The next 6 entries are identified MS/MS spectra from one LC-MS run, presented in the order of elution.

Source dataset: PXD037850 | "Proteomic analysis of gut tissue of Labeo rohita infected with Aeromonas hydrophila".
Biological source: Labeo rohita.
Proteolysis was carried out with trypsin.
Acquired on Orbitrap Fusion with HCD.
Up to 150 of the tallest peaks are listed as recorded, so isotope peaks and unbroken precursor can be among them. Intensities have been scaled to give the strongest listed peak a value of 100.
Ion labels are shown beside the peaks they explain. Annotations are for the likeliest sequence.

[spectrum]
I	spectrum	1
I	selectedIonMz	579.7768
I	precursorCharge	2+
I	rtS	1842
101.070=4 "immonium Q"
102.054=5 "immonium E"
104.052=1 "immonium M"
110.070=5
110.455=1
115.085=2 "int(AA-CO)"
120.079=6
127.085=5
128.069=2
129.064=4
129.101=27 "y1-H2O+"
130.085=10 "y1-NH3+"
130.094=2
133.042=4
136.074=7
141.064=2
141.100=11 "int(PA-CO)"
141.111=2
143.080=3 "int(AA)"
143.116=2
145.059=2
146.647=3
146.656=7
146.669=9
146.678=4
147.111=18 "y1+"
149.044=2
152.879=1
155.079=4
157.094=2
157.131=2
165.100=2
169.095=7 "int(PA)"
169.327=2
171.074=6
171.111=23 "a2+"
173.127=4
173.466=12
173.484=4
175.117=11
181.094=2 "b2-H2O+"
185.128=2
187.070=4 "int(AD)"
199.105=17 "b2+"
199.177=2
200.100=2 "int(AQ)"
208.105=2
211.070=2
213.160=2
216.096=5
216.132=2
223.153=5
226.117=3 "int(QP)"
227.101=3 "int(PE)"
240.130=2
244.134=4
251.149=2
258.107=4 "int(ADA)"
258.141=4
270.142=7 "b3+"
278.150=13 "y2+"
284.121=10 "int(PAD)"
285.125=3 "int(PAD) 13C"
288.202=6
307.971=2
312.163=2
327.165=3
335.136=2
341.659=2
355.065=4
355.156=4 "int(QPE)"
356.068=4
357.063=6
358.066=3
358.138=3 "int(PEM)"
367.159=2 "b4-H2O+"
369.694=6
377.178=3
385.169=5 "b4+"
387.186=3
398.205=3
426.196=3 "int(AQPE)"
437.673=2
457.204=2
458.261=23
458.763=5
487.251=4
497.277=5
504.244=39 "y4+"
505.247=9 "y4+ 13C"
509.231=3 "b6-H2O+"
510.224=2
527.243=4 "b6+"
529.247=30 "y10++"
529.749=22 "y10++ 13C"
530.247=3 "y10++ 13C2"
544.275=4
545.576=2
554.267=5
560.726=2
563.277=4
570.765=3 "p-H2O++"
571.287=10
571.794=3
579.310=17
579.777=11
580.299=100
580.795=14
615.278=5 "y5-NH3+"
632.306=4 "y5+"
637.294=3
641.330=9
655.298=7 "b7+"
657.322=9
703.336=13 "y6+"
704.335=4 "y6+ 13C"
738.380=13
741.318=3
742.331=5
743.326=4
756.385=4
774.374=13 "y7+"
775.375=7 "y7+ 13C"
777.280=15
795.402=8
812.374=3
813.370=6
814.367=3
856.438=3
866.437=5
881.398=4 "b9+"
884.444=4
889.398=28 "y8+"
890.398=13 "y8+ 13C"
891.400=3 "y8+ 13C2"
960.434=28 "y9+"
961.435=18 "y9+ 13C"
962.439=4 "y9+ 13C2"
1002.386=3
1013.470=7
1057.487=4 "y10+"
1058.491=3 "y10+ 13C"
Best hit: TPADAAQPEMK - 0.99
Calculated mass: 1157.5387 Da
Precursor error: +0.3 ppm
Bond coverage: 9 of 10

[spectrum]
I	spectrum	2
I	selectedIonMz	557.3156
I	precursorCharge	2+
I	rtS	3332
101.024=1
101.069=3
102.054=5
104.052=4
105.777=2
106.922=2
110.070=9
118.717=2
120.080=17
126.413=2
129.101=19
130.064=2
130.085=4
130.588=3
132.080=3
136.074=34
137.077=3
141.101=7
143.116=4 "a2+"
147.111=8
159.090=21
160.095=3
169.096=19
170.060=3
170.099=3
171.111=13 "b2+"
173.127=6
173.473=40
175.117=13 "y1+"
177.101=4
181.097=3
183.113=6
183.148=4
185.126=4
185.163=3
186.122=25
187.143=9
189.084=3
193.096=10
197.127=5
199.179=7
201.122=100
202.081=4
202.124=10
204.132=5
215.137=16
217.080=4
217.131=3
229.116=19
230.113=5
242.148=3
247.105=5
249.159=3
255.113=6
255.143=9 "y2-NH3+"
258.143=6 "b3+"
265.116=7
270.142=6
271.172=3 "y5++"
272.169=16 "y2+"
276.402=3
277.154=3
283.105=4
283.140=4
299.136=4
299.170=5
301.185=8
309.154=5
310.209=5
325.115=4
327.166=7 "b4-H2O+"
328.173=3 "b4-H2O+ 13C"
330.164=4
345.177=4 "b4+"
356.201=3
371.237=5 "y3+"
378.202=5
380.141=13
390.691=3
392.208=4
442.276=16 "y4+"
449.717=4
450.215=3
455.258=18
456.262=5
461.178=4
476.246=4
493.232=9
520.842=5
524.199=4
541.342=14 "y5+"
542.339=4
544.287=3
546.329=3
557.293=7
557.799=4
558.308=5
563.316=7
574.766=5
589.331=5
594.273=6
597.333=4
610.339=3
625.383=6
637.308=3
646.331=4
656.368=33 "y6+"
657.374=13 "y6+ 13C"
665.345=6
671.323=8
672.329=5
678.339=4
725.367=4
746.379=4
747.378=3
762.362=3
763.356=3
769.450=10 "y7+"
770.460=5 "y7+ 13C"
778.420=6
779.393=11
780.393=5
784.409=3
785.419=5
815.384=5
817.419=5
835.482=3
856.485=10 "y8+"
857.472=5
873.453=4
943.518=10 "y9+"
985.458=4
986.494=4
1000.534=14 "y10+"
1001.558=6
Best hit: LGSSIDVAVPR - 0.99
Calculated mass: 1112.6190 Da
Precursor error: -2.1 ppm
Bond coverage: 10 of 10

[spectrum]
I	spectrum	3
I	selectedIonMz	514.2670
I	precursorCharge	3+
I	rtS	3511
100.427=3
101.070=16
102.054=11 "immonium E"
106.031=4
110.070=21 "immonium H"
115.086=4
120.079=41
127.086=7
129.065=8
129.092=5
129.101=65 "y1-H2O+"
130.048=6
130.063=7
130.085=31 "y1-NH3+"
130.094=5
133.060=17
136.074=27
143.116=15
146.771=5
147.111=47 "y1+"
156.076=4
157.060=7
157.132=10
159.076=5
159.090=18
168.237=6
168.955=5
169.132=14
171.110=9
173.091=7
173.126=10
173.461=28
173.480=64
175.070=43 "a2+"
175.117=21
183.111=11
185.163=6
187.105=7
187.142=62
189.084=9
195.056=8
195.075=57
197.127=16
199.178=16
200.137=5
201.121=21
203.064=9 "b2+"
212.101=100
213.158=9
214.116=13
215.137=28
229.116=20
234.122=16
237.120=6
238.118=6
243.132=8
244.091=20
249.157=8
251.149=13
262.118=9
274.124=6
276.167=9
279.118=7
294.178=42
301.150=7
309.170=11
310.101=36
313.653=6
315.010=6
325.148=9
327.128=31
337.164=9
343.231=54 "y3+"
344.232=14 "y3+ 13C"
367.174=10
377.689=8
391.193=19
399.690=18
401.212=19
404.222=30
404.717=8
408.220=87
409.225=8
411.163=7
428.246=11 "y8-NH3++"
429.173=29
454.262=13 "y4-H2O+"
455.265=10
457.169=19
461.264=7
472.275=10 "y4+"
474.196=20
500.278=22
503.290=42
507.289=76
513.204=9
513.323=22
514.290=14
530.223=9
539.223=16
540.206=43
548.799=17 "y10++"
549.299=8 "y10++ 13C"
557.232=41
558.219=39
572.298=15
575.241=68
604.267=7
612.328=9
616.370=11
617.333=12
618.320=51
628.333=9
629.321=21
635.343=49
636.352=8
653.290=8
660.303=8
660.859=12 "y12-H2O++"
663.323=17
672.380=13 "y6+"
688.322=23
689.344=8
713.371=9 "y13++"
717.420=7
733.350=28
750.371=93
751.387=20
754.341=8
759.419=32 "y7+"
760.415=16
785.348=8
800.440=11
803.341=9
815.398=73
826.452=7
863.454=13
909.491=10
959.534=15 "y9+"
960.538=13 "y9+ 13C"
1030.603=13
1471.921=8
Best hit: DSEIHSLSSLEPVK - 0.90
Calculated mass: 1539.7781 Da
Precursor error: +0.7 ppm
Bond coverage: 9 of 13

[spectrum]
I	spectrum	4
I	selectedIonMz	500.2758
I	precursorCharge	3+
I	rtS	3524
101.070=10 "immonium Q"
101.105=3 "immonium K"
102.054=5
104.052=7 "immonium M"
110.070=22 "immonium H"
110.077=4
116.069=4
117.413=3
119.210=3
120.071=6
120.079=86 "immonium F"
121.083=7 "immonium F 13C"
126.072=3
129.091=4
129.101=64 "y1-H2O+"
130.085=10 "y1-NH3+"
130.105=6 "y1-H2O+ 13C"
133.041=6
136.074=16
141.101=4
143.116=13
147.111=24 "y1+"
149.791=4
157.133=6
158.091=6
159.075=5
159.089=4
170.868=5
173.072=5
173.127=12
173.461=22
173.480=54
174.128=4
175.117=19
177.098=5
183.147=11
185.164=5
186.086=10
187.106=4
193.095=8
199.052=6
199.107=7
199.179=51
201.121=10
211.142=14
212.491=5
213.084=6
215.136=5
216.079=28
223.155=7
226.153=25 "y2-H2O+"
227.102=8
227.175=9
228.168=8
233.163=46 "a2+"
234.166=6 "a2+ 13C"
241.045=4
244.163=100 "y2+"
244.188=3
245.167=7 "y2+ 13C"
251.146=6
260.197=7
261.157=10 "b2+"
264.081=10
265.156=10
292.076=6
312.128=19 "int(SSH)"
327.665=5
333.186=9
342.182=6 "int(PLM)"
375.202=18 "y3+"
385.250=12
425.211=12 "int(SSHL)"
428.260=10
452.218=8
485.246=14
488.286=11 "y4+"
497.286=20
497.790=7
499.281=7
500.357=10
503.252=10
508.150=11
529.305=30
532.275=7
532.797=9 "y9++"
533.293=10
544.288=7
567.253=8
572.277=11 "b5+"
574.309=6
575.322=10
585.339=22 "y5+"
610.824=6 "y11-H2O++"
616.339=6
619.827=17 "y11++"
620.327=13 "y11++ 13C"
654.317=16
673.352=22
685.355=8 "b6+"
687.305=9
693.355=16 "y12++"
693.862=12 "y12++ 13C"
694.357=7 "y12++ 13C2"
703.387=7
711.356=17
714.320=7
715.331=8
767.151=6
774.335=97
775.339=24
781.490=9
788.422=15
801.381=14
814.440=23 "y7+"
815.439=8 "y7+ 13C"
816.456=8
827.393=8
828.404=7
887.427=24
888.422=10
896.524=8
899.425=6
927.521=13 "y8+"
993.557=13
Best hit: LFSSHLTQPLMPK - 0.99
Calculated mass: 1497.8014 Da
Precursor error: +2.8 ppm
Bond coverage: 10 of 12

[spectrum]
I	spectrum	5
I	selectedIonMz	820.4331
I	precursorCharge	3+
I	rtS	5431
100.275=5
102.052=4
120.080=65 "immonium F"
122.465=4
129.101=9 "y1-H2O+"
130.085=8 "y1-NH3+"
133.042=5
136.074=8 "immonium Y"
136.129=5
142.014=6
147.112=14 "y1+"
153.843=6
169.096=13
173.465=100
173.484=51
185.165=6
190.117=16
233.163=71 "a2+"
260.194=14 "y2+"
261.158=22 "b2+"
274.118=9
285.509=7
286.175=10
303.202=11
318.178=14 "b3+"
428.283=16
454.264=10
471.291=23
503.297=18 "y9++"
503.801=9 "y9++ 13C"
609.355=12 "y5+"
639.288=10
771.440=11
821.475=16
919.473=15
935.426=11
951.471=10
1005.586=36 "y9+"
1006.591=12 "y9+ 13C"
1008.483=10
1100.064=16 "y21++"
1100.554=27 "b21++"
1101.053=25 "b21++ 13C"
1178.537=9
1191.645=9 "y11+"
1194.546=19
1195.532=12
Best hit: FLGELSDAHNLAADPSVISYVIK - 0.90
Calculated mass: 2458.2744 Da
Precursor error: +1.3 ppm
Bond coverage: 7 of 22

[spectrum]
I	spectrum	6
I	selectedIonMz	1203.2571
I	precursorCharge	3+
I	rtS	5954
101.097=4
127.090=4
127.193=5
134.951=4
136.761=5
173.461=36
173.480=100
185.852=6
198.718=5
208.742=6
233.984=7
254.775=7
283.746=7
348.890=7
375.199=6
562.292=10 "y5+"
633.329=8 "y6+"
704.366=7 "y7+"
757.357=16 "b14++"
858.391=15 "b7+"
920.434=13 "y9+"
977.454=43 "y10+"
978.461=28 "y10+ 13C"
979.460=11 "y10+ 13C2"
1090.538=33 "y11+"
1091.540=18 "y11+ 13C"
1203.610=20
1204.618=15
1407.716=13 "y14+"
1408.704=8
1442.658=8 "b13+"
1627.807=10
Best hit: VYTHEDLPSLATDAIITGGMDGFILGSEAASSNVR - 0.90
Calculated mass: 3606.7512 Da
Precursor error: -0.5 ppm
Bond coverage: 10 of 34